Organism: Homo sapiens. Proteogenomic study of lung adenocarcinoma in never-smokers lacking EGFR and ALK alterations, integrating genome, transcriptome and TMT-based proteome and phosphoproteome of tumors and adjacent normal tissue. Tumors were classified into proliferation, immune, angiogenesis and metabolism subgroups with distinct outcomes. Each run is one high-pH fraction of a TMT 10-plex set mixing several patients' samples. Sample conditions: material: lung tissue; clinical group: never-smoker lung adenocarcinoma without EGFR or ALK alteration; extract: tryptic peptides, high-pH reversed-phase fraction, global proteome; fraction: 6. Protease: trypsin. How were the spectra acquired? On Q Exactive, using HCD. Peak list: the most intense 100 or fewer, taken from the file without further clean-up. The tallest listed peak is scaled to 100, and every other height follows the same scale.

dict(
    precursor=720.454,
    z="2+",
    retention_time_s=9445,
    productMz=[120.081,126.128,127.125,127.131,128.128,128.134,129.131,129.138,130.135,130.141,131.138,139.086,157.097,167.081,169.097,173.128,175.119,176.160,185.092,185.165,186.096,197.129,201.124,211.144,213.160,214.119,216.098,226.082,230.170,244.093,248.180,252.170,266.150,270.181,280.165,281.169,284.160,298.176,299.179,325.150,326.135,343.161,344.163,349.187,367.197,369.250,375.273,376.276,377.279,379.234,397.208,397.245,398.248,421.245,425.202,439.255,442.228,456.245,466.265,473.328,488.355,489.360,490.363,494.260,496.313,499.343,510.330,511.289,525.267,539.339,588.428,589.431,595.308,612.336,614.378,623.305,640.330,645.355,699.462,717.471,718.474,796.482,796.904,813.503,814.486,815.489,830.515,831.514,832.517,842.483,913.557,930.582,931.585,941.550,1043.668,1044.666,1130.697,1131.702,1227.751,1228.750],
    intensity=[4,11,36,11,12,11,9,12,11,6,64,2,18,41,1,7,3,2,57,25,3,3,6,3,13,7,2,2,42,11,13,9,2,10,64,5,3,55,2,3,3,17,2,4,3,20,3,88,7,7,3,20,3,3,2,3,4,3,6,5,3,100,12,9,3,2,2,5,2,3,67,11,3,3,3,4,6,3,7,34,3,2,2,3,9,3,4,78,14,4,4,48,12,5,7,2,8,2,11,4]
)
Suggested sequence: VLPSIVNEVLK[TMT6plex]
How sure: firm
Alternative assignments: none
PTMs: a TMT 6/10/11-plex tag on K11
Calculated mass: 1438.8962 Da
Intensity explained: 90%
Protein: Prohibitin-2 (PHB2, Q99623)
Location: 132-142
Order not shown by the fragments: V1-L2
Annotated peaks: [(376.276, "y1"), (489.360, "y2"), (588.428, "y3"), (717.471, "y4"), (831.514, "y5"), (930.582, "y6"), (1043.668, "y7"), (1130.697, "y8"), (1227.751, "y9"), (614.378, "y9^2"), (213.160, "b2"), (397.245, "b4"), (510.330, "b5"), (699.462, "y4-18"), (813.503, "y5-18"), (814.486, "y5-17"), (913.557, "y6-17"), (379.234, "b4-18"), (185.165, "a2"), (369.250, "a4"), (157.097, "PS-28 internal"), (167.081, "PS-18 internal"), (173.128, "SI-28 internal"), (185.092, "PS internal"), (201.124, "SI internal"), (211.144, "LP internal"), (214.119, "VN internal"), (216.098, "NE-28 internal"), (226.082, "NE-18 internal"), (244.093, "NE internal"), (280.165, "LPS-18 internal"), (298.176, "LPS internal"), (325.150, "VNE-18 internal"), (343.161, "VNE internal"), (442.228, "VNEV internal"), (456.245, "IVNE internal"), (511.289, "PSIVN internal"), (640.330, "PSIVNE internal"), (230.170, "cleaved tag"), (126.128, "reporter ion"), (127.125, "reporter ion"), (127.131, "reporter ion"), (128.128, "reporter ion"), (128.134, "reporter ion"), (129.131, "reporter ion"), (129.138, "reporter ion"), (130.135, "reporter ion"), (130.141, "reporter ion"), (131.138, "reporter ion"), (186.096, "PS internal isotope"), (281.169, "LPS-18 internal isotope"), (299.179, "LPS internal isotope"), (344.163, "VNE internal isotope"), (377.279, "y1 isotope"), (398.248, "b4 isotope"), (490.363, "y2 isotope"), (589.431, "y3 isotope"), (718.474, "y4 isotope"), (815.489, "y5-17 isotope"), (832.517, "y5 isotope"), (931.585, "y6 isotope"), (1044.666, "y7 isotope"), (1131.702, "y8 isotope"), (1228.750, "y9 isotope")]